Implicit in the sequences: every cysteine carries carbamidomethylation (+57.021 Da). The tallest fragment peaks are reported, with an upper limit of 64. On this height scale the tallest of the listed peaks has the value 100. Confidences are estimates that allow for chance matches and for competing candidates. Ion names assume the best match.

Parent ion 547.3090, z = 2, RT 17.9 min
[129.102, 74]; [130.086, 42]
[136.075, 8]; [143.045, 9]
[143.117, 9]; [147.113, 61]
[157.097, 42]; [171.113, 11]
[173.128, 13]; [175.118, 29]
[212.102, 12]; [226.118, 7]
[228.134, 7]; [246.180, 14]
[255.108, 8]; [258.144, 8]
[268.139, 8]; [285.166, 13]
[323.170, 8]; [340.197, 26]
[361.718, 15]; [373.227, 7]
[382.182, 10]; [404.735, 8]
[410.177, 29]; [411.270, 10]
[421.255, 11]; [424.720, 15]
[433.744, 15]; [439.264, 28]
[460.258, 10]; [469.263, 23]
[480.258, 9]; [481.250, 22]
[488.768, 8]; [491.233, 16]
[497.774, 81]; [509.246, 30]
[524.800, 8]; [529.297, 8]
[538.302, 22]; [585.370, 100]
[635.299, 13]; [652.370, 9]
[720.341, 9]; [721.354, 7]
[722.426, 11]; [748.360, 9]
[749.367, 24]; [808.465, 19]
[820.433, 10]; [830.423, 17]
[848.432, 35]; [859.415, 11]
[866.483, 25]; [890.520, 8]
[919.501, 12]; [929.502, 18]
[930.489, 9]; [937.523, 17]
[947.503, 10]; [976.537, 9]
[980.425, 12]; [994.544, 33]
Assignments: 147.113 y1 +K, 246.180 y2 +V, 585.370 y5 +PNK, 722.426 y6 +H, 361.718 y6++, 866.483 y8 +GS, 433.744 y8++, 937.523 y9 +A, 469.263 y9++, 994.544 y10 +G, 497.774 y10++, 157.097 b2 +VG, 228.134 b3 +A, 509.246 b6 +GSH, 720.341 b8 +PN, 848.432 b9 +K, 424.720 b9++, 947.503 b10 +V, 130.086 y1-NH3, 919.501 y9-H2O, 460.258 y9-H2O++, 976.537 y10-H2O, 488.768 y10-H2O++, 491.233 b6-H2O, 830.423 b9-H2O, 929.502 b10-H2O, 129.102 a2, 481.250 a6, 538.302 precursor-H2O++, 212.102 internal PN, 340.197 internal PNK, 439.264 internal PNKV
Call: VGAGSHPNKVK (confident)
Modified residues: none | Monoisotopic mass: 1092.6040 Da | Intensity explained: 70% | Protein: Filamin-A (FLNA, P21333) | Position in protein: 763-773 | Observed mass: 1092.603 Da | Stretches of unproven order: G4-S5, P7-N8

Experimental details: The origin of the sample is Homo sapiens. Sample details: clinical group: histologically normal; time: fetal; material: testis; extract: basic reversed-phase peptide fractionation; method: basic reversed-phase fractionation, LTQ Orbitrap Elite; fraction: 12. How were the ions fragmented? By HCD.